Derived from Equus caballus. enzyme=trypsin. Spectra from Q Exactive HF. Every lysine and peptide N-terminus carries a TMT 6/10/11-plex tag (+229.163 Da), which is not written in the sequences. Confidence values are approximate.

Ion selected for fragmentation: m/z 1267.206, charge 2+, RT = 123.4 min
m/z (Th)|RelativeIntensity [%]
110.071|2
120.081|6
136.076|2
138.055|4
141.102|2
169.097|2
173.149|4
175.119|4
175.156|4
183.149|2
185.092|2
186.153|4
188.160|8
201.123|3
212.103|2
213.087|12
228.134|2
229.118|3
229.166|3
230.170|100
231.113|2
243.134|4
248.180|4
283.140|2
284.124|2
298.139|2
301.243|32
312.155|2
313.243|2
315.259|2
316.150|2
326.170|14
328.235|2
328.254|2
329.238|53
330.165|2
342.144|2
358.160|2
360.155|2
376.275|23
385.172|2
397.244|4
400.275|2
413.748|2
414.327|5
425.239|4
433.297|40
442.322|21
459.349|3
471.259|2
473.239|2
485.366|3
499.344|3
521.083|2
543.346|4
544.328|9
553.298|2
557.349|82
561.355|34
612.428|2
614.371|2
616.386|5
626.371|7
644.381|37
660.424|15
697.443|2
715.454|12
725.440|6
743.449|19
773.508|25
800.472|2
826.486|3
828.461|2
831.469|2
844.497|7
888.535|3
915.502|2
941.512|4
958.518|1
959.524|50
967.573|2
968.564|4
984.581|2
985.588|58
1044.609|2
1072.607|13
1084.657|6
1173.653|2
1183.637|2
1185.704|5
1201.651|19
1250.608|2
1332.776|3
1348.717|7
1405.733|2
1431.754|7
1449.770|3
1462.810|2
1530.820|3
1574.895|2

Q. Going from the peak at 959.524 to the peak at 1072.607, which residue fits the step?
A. Subtraction gives 113.083, which matches the residue mass of leucine or isoleucine (L/I) (113.084).

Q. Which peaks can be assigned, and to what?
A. 120.081: imm. F, 185.092: int PD-CO, 201.123: int VT, 213.087: int PD, 228.134: int VQ, 229.118: int ID, 230.170: whole tag, 243.134: int LE, 298.139: int IDS-H2O, 301.243: a1, 312.155: int VPD, 316.150: int IDS, 326.170: int PDL, 329.238: b1, 330.165: int TDL, 358.160: int DLE, 376.275: y1, 414.327: a2, 425.239: int VPDL, 433.297: y2, 442.322: b2, 543.346: y3-H2O, 544.328: y3-NH3, 553.298: int PDLVQ, 557.349: b3, 561.355: y3, 616.386: a4, 626.371: b4-H2O, 644.381: b4, 660.424: y4, 715.454: a5, 725.440: b5-H2O, 743.449: b5, 773.508: y5, 826.486: b6-H2O, 844.497: b6, 888.535: y6, 941.512: b7-H2O, 959.524: b7, 967.573: y7-H2O, 968.564: y7-NH3, 985.588: y7, 1044.609: a8, 1072.607: b8, 1084.657: y8, 1173.653: a9, 1183.637: b9-H2O, 1185.704: y9, 1201.651: b9, 1332.776: y10, 1348.717: b10, 1431.754: b11-H2O, 1449.770: b11, 1530.820: b12-H2O, 1574.895: y12

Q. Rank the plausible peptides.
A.
* VIDSVTDLEFTVPDLVQGK, 0.99

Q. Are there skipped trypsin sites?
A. No missed cleavages.

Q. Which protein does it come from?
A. Titin (TTN, A0A5F5PKC5), residues 14427 to 14445.

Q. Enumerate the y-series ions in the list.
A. y1, y2, y3, y4, y5, y6, y7, y8, y9, y10 and y12.